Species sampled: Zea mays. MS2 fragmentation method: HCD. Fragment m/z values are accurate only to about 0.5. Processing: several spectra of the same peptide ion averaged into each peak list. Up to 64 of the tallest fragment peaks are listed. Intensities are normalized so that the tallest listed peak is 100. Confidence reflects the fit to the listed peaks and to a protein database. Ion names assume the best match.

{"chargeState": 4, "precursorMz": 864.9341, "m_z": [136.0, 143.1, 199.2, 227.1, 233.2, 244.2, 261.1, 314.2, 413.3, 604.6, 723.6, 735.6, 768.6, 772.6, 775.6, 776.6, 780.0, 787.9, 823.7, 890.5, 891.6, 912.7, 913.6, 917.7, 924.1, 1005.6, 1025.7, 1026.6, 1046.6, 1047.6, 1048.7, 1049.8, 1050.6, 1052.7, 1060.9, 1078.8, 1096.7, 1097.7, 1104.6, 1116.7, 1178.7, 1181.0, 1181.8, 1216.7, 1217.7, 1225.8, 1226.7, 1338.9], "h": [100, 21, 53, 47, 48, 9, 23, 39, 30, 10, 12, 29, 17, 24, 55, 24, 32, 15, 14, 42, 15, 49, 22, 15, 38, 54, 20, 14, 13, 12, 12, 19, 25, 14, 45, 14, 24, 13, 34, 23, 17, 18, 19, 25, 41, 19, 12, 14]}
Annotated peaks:
| m/z | ion |
|---|---|
| 136.0 | imm Y |
| 261.1 | b(2)-NH3 |
| 775.6 | y(7) |
| 776.6 | y(7) 13C |
| 912.7 | y(8) |
| 913.6 | y(8) 13C |
| 1025.7 | y(9) |
| 1026.6 | y(9) 13C |
| 1060.9 | y(29)(3+) |
| 1078.8 | y(10)-H2O or b(10)-H2O |
| 1096.7 | y(10) or b(10) |
| 1104.6 | b(30)(3+) |
| 1116.7 | y(20)(2+) or b(20)(2+) |
| 1181.0 | b(21)(2+) or y(21)(2+) |
| 1216.7 | b(22)(2+) |
| 1225.8 | y(11) or b(11) |
| 1338.9 | y(12) |
Top hit: YNPESVGSYVEVHM(ox)EQGPVLEALHYPLGVVK, highly likely
Mods: oxidation on M14
Matched intensity: 41%
Cleavages seen: 6 of 30
Residues whose order the peaks leave open: Y1-N2, P3-V19, L20-A22, Y25-V30